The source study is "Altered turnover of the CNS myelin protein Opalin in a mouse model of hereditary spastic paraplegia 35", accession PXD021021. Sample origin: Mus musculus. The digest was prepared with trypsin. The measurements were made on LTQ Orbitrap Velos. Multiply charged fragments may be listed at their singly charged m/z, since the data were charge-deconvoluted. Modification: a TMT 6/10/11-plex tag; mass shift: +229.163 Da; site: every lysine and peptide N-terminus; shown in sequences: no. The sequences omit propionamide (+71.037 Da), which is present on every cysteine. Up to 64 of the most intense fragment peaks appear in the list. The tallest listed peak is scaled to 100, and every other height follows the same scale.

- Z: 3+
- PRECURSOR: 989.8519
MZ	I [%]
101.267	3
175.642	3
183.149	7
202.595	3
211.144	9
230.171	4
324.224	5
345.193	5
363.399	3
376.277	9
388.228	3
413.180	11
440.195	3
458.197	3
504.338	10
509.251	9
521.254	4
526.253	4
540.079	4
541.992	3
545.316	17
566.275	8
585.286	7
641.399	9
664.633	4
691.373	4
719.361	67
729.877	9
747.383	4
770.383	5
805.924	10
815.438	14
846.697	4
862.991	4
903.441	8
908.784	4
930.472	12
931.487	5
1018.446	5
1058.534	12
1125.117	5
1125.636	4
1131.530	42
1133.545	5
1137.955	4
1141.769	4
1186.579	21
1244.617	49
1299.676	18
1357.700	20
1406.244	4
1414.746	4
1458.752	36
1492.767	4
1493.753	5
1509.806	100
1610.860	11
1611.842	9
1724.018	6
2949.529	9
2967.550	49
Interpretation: N[+0.9840]SLCPSGGNILTPLLQQDCHQK [98%]
Modified residues: deamidation on N1
Chemical formula: C121[13C]8H213N33[15N]2O40S2
Calculated monoisotopic mass: 2966.5360 Da
Precursor error: -0.7 ppm
Cleavages seen: 16 of 21
Species: Mus musculus
Ion assignments: 183.149 = int. PL-CO, 211.144 = int. PL, 230.171 = whole tag, 345.193 = b1, 376.277 = y1, 413.180 = int. PSGGN, 504.338 = y2, 521.254 = y6-NH3²⁺, 545.316 = b3, 585.286 = y7-NH3²⁺, 641.399 = y3, 719.361 = b4, 805.924 = y11²⁺, 815.438 = y4, 903.441 = b6, 930.472 = y5, 1058.534 = y6, 1125.117 = y18²⁺, 1131.530 = b9, 1186.579 = y7, 1244.617 = b10, 1299.676 = y8, 1357.700 = b11, 1458.752 = b12, 1492.767 = y10-NH3, 1509.806 = y10, 1610.860 = y11, 2967.550 = precursor